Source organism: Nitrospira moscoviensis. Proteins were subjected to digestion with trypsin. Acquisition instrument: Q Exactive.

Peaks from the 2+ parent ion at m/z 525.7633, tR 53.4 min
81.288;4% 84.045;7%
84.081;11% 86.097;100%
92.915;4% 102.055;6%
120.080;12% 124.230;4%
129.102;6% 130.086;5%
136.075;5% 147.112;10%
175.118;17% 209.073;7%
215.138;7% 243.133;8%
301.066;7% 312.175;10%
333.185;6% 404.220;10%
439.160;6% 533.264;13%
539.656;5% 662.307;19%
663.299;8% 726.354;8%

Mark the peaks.
84.05 (immonium E-H2O), 86.10 (immonium L/I), 102.06 (immonium E), 120.08 (immonium F), 175.12 (y1), 215.14 (internal IE-CO), 243.13 (internal IE), 333.19 (y3), 404.22 (y4), 533.26 (y5), 662.31 (y6)

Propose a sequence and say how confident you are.
1. QFIEEAGTR, 99%

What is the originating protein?
PIN domain-containing protein (NITMOv2_3283, A0A0K2GFE7), residues 19 to 27.

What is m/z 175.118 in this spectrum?
You are looking at y1 at m/z 175.118, which corresponds to the last residue (R), charge 1+.